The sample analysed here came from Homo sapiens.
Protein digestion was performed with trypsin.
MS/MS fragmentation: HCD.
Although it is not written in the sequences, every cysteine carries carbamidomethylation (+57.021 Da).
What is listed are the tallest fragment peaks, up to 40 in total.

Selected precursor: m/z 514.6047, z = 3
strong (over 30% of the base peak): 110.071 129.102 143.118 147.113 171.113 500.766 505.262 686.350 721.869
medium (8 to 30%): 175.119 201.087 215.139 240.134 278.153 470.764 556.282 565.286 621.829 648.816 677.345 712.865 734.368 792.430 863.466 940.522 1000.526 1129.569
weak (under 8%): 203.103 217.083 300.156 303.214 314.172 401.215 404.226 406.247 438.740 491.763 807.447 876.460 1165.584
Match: VAEIEHAEKEKMK [0.99]
PTMs: none
Monoisotopic mass: 1540.7919 Da
Explained intensity: 80%
Backbone bonds with an ion: 10 of 12
Protein: T-complex protein 1 subunit beta (CCT2, P78371)
Taxon: Homo sapiens
Order not shown by the fragments: E8-E10
Fragment ions:
* 110.07 = imm(H)
* 129.10 = y1-H2O
* 143.12 = a2
* 147.11 = y1
* 171.11 = b2
* 201.09 = int. AE
* 278.15 = y2
* 300.16 = b3
* 314.17 = int. AEI
* 406.25 = y3
* 491.76 = y8-H2O++
* 500.77 = y8++
* 556.28 = y9-H2O++
* 565.29 = y9++
* 621.83 = y10++
* 677.35 = y11-H2O++
* 686.35 = y11++
* 712.87 = y12-H2O++
* 721.87 = y12++
* 792.43 = y6
* 863.47 = y7
* 1000.53 = y8
* 1129.57 = y9